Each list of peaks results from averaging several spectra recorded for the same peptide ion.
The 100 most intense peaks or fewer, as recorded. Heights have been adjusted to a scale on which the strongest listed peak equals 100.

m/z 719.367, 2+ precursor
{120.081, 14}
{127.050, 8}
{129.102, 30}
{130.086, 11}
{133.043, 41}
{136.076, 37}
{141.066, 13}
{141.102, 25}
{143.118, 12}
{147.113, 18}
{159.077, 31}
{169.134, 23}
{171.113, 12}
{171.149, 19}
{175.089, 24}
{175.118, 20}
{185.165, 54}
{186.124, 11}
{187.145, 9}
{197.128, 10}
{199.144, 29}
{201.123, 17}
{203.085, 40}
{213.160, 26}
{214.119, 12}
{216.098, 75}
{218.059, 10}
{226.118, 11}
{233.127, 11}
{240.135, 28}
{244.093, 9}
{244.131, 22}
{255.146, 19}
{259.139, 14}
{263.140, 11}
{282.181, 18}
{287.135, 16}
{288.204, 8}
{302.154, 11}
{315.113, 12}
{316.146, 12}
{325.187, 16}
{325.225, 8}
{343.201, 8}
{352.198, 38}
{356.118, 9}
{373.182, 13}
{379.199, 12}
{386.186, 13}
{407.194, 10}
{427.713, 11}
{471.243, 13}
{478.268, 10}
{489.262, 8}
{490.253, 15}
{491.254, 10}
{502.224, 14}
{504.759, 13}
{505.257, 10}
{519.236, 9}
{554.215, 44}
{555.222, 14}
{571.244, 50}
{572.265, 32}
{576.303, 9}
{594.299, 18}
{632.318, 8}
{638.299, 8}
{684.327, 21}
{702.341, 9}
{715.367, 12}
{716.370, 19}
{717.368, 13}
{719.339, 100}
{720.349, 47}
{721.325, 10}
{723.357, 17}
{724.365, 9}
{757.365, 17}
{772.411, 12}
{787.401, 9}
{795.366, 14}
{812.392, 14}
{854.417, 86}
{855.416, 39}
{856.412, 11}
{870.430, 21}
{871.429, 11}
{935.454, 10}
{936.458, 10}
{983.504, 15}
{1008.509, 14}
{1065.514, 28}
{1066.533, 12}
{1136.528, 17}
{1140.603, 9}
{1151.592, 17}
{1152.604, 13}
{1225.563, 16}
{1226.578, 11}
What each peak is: y2 (255.146), y3 (352.198), y4 (489.262), y6 (723.357), y7 (870.430), y8 (983.504), y10 (1151.592), y10 2+ (576.303), b2 (159.077), b3 (216.098), b4 (287.135), b8 (715.367), y4-H2O (471.243), b2-H2O (141.066), a4 (259.139), internal GAP (226.118), internal APA (240.135), internal PAL (282.181), internal FAYH (519.236), F immonium (120.081), Y immonium (136.076), y6 isotope (724.365), y7 isotope (871.429), y10 isotope (1152.604)
Peptide candidates:
  TGGAPALFAYHPHV (prob. 0.99)
Modified residues: none
Theoretical neutral mass: 1436.7201 Da
Backbone bonds with an ion: 9 of 13

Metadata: The sample analysed here came from Escherichia coli. For these spectra the fragmentation method was HCD.